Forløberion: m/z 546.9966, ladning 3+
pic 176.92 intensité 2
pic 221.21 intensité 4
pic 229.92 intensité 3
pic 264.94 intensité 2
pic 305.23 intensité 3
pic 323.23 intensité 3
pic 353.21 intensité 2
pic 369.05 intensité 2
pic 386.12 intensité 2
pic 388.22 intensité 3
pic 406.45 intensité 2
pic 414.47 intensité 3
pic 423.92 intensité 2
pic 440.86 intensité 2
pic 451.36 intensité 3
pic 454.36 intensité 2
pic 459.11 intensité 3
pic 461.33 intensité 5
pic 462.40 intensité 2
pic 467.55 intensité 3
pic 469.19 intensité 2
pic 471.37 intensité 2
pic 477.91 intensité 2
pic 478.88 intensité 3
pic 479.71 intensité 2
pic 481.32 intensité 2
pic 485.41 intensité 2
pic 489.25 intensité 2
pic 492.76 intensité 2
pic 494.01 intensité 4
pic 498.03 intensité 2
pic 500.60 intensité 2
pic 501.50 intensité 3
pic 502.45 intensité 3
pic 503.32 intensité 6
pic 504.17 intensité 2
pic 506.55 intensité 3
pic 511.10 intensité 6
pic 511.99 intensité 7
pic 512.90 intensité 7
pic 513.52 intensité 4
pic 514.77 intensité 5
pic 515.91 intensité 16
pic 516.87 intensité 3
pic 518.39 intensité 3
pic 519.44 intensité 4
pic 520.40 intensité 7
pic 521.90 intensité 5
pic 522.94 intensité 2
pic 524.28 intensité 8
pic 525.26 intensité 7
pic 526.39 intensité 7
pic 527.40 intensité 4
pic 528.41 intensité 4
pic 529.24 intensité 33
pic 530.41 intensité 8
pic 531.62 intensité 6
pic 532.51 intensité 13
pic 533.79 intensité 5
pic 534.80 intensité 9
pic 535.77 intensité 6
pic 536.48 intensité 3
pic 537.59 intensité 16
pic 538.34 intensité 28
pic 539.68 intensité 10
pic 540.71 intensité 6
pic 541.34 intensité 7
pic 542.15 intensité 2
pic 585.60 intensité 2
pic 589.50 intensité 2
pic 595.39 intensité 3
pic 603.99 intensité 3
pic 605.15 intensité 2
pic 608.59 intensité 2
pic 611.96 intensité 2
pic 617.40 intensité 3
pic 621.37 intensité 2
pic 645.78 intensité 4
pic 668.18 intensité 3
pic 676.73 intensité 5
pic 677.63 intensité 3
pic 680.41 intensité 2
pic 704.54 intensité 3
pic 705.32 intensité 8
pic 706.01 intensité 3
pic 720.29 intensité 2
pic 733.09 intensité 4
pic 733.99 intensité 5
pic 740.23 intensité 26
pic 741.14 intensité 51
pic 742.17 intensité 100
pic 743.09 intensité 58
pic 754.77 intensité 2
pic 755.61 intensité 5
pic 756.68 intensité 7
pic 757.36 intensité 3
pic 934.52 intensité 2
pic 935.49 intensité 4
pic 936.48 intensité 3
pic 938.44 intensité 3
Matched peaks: {"y(1)": 451.36, "y(3)": 704.54, "b(7)": 935.49, "b(8)-H2O++": 537.59}
Candidate peptides:
1. [TMTpro]-TQATTGARPK[TMTpro] - fairly confident, 90%
PTMs: a TMTpro tag on the N-terminus and a TMTpro tag on K10 | Formula: C58[13C]14H125N17[15N]4O21 | Precursor error: -1.8 ppm | Cleavages seen: 2 of 9 | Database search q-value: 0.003 | Protein's organism: Homo sapiens

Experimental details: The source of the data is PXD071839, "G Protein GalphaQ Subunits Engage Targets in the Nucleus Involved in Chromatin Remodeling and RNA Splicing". The sample under study is from Homo sapiens. Experimental condition: strain: HEK293A; material: cells; extract: streptavidin pulldown of biotinylated proteins; multiplexed conditions: Galphaq(Q209L)-TurboID, Galphaq(wild type)-TurboID, TurboID-CaaX control. Protein cleavage by trypsin. These are CID spectra acquired on Orbitrap Fusion. Expect fragment mass errors of up to 0.5 m/z.